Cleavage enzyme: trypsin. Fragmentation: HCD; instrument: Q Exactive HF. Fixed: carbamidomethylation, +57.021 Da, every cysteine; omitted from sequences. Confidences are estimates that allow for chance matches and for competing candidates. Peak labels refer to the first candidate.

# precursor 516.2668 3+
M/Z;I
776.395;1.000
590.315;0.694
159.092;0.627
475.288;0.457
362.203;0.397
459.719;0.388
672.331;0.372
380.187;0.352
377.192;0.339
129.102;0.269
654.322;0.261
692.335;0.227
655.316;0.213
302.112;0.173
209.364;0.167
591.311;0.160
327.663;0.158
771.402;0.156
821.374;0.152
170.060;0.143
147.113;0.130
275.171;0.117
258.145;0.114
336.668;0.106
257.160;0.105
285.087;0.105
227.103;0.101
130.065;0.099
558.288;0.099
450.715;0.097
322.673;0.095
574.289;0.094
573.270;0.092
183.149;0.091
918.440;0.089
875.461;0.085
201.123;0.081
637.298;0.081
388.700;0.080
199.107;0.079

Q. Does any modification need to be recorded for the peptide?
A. None to report.

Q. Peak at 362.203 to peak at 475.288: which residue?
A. Spacing 113.085 -> leucine or isoleucine (L/I), residue mass 113.084.

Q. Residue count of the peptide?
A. 13 residues long.

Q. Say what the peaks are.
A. y1-H2O+ 129.10, y1+ 147.11, immonium W 159.09, internal TV 201.12, y2-H2O+ 257.16, y2-NH3+ 258.15, y2+ 275.17, internal WD 302.11, b6-H2O++ 327.66, b6++ 336.67, y3+ 362.20, y6-NH3++ 380.19, y6++ 388.70, y4+ 475.29, y5+ 590.32, b6-H2O+ 654.32, b6+ 672.33, b12-NH3++ 692.34, b7+ 771.40, y6+ 776.40, y7+ 875.46

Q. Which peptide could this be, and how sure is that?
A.
* VNKNDTVWDLSQK, probability 0.99

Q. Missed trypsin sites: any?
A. Cleavage was missed after K3, for a total of 1.

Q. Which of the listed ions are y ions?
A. y1, y2, y3, y4, y5, y6 and y7.